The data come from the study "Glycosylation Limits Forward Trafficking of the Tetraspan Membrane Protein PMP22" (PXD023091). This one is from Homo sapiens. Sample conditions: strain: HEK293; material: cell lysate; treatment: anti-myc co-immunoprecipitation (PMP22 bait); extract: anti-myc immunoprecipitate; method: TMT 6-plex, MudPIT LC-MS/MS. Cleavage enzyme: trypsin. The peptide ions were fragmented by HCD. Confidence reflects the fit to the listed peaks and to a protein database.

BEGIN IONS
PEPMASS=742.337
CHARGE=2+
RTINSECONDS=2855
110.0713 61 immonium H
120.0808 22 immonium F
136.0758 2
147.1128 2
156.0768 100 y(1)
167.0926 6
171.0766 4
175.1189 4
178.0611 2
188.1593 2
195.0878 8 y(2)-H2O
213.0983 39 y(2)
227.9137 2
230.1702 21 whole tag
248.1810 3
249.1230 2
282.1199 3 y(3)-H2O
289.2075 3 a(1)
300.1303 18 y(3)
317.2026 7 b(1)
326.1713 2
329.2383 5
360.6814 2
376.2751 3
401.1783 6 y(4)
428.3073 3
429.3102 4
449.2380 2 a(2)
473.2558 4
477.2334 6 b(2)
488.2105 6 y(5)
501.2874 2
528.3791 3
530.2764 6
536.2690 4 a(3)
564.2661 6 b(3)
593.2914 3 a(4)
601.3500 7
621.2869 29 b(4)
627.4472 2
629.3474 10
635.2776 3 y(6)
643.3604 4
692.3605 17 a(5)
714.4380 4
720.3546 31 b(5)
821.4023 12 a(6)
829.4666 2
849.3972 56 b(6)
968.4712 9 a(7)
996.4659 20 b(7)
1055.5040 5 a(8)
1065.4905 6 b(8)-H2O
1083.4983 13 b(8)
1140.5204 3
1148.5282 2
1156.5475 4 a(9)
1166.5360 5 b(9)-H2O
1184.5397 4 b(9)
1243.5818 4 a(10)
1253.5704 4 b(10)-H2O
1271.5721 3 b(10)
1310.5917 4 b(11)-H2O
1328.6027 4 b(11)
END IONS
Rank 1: [TMT6plex]-SC[Carbamidomethyl]SGVEFSTSGH (firm)
Molecular formula: C58[13C]4H95N16[15N]O23S; Intensity explained: 85%; Backbone bonds with an ion: 11 of 11; Protein: Non-selective voltage-gated ion channel VDAC3 (VDAC3, Q9Y277); Position in protein: 35-46; Neutral mass: 1482.659 Da; Residues the ladder does not order: none